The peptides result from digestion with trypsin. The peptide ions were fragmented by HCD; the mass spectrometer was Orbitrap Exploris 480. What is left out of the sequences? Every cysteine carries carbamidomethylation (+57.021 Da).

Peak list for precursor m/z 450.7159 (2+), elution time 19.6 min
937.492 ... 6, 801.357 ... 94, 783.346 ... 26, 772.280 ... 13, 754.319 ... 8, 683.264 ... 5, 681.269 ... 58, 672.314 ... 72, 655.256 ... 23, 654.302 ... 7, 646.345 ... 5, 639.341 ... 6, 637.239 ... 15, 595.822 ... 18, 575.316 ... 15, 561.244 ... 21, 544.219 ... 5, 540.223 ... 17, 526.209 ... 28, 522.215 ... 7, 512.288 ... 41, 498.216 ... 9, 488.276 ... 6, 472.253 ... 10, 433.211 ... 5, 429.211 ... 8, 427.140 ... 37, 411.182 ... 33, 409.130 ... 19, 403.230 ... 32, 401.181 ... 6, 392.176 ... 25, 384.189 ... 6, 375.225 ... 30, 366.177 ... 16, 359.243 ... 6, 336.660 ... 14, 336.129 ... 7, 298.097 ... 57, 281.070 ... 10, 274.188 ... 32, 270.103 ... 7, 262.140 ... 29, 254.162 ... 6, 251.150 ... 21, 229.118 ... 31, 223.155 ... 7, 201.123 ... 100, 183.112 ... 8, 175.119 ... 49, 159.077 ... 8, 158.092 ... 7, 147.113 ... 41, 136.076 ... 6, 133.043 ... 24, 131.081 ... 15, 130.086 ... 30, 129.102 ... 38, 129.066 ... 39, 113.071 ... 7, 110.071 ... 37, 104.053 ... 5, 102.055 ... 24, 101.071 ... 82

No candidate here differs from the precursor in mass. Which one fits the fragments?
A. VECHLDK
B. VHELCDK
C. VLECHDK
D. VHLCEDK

Option A, VECHLDK. Totals of matched b and y ions: 11 for A, 6 for B, 5 for C and 5 for D.

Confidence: confident, 99%
Annotated peaks:
147.113 → y1 +K
262.140 → y2 +D
375.225 → y3 +L
512.288 → y4 +H
672.314 → y5 +C
336.660 → y5 2+
801.357 → y6 +E
401.181 → y6 2+
229.118 → b2 +VE
526.209 → b4 +CH
754.319 → b6 +LD
129.102 → y1-H2O
130.086 → y1-NH3
654.302 → y5-H2O
783.346 → y6-H2O
392.176 → y6-H2O 2+
201.123 → a2
498.216 → a4
223.155 → HL-CO internal
251.150 → HL internal
270.103 → CH-CO internal
298.097 → CH internal
366.177 → HLD internal
409.130 → ECH-H2O internal
411.182 → CHL internal
427.140 → ECH internal
540.223 → ECHL internal
102.055 → immonium E
110.071 → immonium H
133.043 → immonium C(cam)
Probable co-eluting peptide: ASPRPHQSEIAR, 3+, precursor 450.24. Ions: b2 159.077, y1 175.119, y3 359.243, y5 575.316, b6 646.345, y8 937.492